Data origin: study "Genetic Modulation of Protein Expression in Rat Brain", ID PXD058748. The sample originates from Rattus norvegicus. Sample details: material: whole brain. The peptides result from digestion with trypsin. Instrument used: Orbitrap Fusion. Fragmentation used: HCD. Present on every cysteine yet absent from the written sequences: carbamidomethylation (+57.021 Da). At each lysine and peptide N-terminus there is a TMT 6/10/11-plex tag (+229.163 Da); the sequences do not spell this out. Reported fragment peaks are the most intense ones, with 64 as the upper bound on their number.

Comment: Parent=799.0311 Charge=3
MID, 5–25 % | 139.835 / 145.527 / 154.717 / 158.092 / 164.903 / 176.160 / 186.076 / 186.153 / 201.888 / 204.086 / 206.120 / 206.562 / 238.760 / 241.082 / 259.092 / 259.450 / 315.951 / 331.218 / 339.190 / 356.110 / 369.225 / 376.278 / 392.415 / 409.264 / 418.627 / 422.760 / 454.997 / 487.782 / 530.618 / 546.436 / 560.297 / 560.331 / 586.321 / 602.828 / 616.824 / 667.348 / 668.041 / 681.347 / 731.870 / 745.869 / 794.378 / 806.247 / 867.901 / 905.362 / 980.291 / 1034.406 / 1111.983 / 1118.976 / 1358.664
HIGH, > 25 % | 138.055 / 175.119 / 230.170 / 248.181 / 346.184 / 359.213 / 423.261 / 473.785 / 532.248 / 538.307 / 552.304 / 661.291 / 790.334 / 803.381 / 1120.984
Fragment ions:
y_1-NH3	158.092
y_1	175.119
cleaved tag	230.170
EE-H2O internal	241.082
EE internal	259.092
a_1	331.218
y_3	346.184
b_1	359.213
b_3^2	423.261
b_4^2	487.782
y_5	532.248
b_5^2	552.304
b_6^2	616.824
y_6	661.291
b_7^2	681.347
b_8^2	745.869
y_7	790.334
b_9-H2O^2	794.378
b_9^2	803.381
b_10^2	867.901
y_8	905.362
y_9	1034.406
Plausible peptides:
* EKEEEEEEDEEGEGNR	high
Formula: C90[13C]8H153N23[15N]2O44 | Calculated mass: 2394.0712 Da | Mass error: +0.1 ppm | Explained intensity: 53% | Bond coverage: 12 of 15 | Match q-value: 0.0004 | Residues whose order the peaks leave open: K2-E3, G12-E13, G14-N15